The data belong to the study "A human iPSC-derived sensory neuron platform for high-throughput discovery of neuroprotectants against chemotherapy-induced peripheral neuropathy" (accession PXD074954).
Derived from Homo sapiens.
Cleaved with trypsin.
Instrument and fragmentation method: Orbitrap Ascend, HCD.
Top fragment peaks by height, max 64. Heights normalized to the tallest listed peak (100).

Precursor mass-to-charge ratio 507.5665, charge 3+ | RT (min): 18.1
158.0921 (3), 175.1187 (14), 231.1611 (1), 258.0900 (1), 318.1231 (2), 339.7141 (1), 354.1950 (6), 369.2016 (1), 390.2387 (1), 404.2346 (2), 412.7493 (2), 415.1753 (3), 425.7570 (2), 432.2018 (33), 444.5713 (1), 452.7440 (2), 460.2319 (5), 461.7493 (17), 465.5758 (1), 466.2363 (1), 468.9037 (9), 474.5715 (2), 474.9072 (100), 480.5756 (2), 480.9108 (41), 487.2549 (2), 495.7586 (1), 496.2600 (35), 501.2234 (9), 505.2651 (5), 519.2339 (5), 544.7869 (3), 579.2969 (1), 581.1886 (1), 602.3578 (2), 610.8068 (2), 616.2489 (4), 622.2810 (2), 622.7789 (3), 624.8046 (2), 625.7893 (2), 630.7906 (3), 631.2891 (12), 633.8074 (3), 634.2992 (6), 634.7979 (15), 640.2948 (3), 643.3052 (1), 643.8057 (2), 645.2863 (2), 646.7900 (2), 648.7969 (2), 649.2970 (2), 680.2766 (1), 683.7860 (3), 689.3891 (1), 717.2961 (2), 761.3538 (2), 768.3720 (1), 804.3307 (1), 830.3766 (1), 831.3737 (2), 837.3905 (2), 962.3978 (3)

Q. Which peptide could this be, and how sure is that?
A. [TMTpro]-RGTSTDS[Phospho]PC[Carbamidomethyl]R, secure, 98%

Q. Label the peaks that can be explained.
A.
y1-NH3: 158.0921
y1: 175.1187
b1(2+): 231.1611
PC[Carbamidomethyl] internal: 258.0900
y2-NH3: 318.1231
b5(2+): 404.2346
y3-NH3: 415.1753
y3: 432.2018
b6-H2O(2+): 452.7440
b6(2+): 461.7493
precursor-H3PO4(3+): 474.9072
b7-H3PO4(2+): 496.2600
y4-H3PO4: 501.2234
b8-H3PO4(2+): 544.7869
y4-H2O: 581.1886
b3-NH3: 602.3578
y5-H3PO4: 616.2489
b9-H3PO4(2+): 624.8046
b4-NH3: 689.3891
y6-H3PO4: 717.2961
y7-H3PO4: 804.3307
y9-H3PO4: 962.3978